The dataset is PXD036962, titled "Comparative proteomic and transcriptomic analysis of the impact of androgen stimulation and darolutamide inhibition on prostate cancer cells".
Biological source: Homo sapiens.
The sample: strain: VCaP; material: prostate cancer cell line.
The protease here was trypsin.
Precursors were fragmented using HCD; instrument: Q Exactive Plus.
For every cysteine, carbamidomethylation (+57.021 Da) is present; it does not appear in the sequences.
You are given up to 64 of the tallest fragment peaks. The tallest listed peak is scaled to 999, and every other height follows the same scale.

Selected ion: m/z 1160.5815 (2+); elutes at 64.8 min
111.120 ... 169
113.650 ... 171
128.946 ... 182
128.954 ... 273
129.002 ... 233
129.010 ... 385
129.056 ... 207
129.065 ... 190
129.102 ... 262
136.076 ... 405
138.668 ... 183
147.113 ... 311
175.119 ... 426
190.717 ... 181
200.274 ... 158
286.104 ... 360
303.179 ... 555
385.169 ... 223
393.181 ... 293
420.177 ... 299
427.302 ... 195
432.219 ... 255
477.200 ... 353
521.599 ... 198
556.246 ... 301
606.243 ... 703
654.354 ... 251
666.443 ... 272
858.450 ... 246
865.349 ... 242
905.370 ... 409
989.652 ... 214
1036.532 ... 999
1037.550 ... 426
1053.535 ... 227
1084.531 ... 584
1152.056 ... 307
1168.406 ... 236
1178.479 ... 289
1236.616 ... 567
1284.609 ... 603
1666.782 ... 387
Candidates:
  (+27.99)-GEAVLRPGLDAEPELSPEEQR | 35%
Observed mass: 2319.148 Da
Labelled peaks:
  175.119 y1
  286.104 b3
  303.179 y2
  385.169 b4
  432.219 y3
  654.354 b6
  1036.532 b10
  1053.535 y19(2+)
  1084.531 y9
  1152.056 parent-NH3(2+)
  1236.616 b12
  1284.609 y11
  1666.782 y15